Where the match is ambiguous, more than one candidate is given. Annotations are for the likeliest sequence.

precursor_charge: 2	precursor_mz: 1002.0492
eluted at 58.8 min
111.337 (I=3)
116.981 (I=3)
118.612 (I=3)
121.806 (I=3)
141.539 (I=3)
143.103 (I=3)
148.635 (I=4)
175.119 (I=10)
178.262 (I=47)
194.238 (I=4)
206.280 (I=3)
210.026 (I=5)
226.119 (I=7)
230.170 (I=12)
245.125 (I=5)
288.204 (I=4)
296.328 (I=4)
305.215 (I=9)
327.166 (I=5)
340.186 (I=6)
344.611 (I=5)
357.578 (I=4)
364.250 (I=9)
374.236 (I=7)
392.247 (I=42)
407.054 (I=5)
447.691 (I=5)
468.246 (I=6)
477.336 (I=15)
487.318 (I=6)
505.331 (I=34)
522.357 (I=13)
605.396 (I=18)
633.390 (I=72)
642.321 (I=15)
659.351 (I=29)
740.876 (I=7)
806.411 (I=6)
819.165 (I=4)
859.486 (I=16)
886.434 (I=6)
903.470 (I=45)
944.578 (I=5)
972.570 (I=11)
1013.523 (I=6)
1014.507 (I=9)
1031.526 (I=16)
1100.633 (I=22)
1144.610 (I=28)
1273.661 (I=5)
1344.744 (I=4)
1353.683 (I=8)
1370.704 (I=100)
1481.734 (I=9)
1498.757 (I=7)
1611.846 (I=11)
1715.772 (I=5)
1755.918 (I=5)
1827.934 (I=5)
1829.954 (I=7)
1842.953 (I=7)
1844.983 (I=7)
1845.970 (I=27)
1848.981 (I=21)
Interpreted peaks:
175.12  y1
659.35  y6
806.41  y7
903.47  y8
1031.53  y9
1144.61  y10
1273.66  y11
1370.70  y12
1498.76  y13
1611.85  y14
392.25  b1
505.33  b2
633.39  b3
859.49  b5
972.57  b6
1100.63  b7
1344.74  b9
245.13  y2-NH3
642.32  y6-NH3
886.43  y8-NH3
1013.52  y9-H2O
1014.51  y9-NH3
1353.68  y12-NH3
1481.73  y13-NH3
740.88  y13-H2O^2
487.32  b2-H2O
364.25  a1
477.34  a2
605.40  a3
944.58  a6
226.12  int. QP
327.17  int. PQT
340.19  int. PEI
468.25  int. LQPE
305.22  cleaved tag
Best candidate: (tmtpro)-SLQPEIQPFPQTASR (99%)
Monoisotopic mass: 2002.0808 Da; Intensity explained: 73%; Protein: Histidine-rich glycoprotein (Hrg, Q9ESB3); Taxon: Mus musculus; Neutral mass: 2002.084 Da

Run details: Organism of origin: Mus musculus. Sample details: material: heart. Proteins were proteolysed with trypsin. For these measurements the instrument was Orbitrap Fusion Lumos and fragmentation was done by HCD.